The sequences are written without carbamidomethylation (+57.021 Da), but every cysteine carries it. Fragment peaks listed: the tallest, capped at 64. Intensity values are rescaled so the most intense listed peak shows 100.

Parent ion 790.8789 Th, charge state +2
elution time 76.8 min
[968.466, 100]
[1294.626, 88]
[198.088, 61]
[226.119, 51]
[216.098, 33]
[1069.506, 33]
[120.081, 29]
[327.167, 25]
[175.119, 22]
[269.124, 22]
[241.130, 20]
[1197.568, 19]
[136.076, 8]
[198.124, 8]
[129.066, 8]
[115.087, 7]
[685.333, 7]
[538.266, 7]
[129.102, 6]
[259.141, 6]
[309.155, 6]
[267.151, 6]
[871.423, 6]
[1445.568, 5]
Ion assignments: y1 175.119; y4 538.266; y5 685.333; y6 871.423; y7 968.466; y8 1069.506; y9 1197.568; y10 1294.626; b2 129.066; b3 216.098; b3-18 198.088; b4-18 269.124; PQ-28 internal 198.124; PQ internal 226.119; PQT-18 internal 309.155; PQT internal 327.167; immonium F 120.081
Top candidate: AGSAPQTPWFFSER
Posterior probability: 0.99
Modifications: none
Molecular formula: C73H101N19O21
Monoisotopic mass: 1579.7419 Da
Precursor neutral mass: 1579.743 Da
Order not fixed by the main ion series: A1-G2, F11-E13

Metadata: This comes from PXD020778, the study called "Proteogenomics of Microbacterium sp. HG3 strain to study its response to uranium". Sample: Microbacterium sp. Sample details: strain: HG3. Digested with trypsin. Instrument for these spectra: Q Exactive HF.